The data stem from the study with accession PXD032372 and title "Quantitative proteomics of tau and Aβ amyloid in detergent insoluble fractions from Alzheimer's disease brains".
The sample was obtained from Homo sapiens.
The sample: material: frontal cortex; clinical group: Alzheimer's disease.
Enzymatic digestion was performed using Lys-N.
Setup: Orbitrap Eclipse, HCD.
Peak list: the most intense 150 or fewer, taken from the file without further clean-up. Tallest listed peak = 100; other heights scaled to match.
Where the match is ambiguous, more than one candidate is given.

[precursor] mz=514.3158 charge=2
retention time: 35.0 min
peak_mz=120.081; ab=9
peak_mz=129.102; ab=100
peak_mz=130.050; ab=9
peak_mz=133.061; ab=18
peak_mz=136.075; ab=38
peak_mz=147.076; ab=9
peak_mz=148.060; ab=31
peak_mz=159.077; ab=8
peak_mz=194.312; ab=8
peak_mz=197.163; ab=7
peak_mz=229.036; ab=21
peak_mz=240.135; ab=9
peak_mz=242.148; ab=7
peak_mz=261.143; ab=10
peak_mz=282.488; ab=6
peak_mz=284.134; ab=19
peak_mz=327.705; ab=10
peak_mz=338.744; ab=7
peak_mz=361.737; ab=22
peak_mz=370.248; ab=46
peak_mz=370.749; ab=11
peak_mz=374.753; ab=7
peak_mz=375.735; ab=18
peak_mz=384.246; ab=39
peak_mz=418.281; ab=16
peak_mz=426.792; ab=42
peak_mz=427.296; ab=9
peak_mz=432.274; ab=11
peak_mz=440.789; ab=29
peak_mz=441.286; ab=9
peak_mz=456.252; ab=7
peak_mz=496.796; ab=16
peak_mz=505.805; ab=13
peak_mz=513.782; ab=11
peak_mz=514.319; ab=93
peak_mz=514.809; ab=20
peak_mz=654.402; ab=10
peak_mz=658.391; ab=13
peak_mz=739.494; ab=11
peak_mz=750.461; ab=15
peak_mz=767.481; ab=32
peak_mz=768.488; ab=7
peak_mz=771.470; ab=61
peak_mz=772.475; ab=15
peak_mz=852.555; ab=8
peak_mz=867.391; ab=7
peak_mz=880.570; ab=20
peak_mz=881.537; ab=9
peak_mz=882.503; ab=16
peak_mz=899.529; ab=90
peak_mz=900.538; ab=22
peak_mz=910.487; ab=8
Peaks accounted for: 148.06 y(1) +E, 261.14 y(2) +L, 658.39 y(5) +RQL, 771.47 y(6) +L, 899.53 y(7) +Q, 370.25 b(3) +KQL, 654.40 b(5) +RQ, 327.71 b(5)²⁺, 767.48 b(6) +L, 384.25 b(6)²⁺, 880.57 b(7) +L, 440.79 b(7)²⁺, 130.05 y(1)-H2O, 882.50 y(7)-NH3, 240.14 b(2)-NH3, 750.46 b(6)-NH3, 375.74 b(6)-NH3²⁺, 432.27 b(7)-NH3²⁺, 739.49 a(6), 505.81 parent-NH3²⁺, 242.15 QL internal, 768.49 b(6) M+1, 772.48 y(6) M+1, 900.54 y(7) M+1
Matches:
1. KQLRQLLE [near certain]
Modifications: none; Elemental formula: C45H82N14O13; Calculated mass: 1026.6186 Da; Mass error: -1.5 ppm; Share of listed intensity explained: 50%; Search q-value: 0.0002; Source protein: Noelin (OLFM1, Q99784); Organism: Homo sapiens; Residues the ladder does not order: R4-Q5